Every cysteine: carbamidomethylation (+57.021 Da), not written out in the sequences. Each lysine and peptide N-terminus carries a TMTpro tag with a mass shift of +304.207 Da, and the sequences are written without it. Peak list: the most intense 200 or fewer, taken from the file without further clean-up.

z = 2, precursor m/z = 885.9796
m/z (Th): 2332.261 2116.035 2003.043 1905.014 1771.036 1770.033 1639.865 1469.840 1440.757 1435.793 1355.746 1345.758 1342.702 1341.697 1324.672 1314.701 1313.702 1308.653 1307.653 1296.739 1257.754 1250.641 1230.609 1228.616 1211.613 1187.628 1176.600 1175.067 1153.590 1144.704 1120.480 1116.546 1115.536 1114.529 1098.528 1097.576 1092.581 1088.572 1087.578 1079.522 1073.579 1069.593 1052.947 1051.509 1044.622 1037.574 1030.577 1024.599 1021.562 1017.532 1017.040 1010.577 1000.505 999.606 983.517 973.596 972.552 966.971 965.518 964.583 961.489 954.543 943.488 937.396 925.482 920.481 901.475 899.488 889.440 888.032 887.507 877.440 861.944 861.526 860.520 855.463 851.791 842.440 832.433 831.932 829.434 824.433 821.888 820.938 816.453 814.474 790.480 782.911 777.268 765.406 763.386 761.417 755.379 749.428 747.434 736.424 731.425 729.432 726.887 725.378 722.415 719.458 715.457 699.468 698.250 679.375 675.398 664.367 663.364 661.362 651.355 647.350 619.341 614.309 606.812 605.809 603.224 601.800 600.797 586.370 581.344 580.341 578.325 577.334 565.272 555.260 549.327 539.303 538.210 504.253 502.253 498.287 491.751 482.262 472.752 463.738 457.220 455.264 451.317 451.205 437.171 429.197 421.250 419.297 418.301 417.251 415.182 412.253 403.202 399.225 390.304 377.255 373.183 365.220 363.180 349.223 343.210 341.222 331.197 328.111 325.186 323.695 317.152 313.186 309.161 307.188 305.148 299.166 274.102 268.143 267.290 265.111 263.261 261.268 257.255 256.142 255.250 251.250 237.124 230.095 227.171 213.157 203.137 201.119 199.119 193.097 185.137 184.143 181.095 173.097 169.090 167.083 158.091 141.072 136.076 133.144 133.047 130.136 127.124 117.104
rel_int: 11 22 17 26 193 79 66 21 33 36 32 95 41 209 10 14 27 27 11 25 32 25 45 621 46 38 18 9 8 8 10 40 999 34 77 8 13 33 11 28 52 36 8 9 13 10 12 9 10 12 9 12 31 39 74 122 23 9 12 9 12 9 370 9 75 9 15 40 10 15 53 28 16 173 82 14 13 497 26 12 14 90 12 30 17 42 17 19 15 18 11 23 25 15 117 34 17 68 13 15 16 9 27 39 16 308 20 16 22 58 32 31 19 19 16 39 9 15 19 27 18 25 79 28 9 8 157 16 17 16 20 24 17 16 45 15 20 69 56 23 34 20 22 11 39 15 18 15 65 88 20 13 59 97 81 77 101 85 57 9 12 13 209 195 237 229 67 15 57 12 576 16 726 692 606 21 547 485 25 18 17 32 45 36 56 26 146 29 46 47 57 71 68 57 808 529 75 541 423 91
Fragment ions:
203.137,y2 +AL
331.197,y3 +Q
1092.581,y10
418.301,b1 +L
578.325,b2 +C
679.375,b3 +T
842.440,b4 +Y
943.488,b5 +T
1000.505,b6 +G
1115.536,b7 +D
1228.616,b8 +L
1341.697,b9 +L
1440.757,b10 +V
1639.865,b12 +QA
313.186,y3-H2O
412.253,y4-H2O
1176.600,y11-NH3
661.362,b3-H2O
824.433,b4-H2O
925.482,b5-H2O
390.304,a1
1313.702,a9
274.102,int(TGD)
399.225,int(GDLL)
136.076,immonium Y
127.124,reporter ion
130.136,reporter ion
133.144,reporter ion
1116.546,b7 isotope
1314.701,a9 isotope
1342.702,b9 isotope
Proposed sequence: LCTYTGDLLVQAL (prob. 0.99)
Modifications: only the fixed ones
Molecular formula: C73[13C]7H132N16[15N]2O24S
Monoisotopic mass: 1769.9558 Da
Cleavages seen: 12 of 12
Measured neutral mass: 1769.945 Da

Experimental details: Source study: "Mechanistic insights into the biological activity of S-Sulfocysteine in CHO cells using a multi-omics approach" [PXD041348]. Sample organism: Cricetulus griseus. Conditions of this sample: run type: fraction series; strain: CHO-K1 GS; material: cells; extract: tryptic peptides, high pH reversed-phase fraction; fraction: fraction 3. Digestion was done with trypsin. Mass spectrometer: timsTOF Pro.